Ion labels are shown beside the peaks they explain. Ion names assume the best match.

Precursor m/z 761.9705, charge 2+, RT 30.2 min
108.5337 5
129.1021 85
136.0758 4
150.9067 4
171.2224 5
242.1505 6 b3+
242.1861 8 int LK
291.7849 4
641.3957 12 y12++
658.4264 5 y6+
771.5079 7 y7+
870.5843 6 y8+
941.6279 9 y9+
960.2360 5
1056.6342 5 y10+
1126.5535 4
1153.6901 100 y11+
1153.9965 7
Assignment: AGLKPDAVIIVATVR, probability 99%
Mods: none; Monoisotopic mass: 1521.9243 Da; Matched intensity: 56%; Bonds covered: 7 of 14; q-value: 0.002; From protein: Formate--tetrahydrofolate ligase (fhs, A0A4P9C900); Position in protein: 320-334; Measured neutral mass: 1521.926 Da; Residues the ladder does not order: A1-L3, I10-R15

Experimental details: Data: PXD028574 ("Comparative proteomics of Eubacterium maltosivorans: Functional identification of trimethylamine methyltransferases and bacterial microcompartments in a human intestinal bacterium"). Sample from Eubacterium maltosivorans. Experimental condition: material: cells; medium: basal medium with 2.5 g/L peptone and 2.5 g/L yeast extract; time: late exponential phase. The enzyme used for digestion was trypsin. How were the spectra acquired? On Orbitrap Exploris 480, using HCD.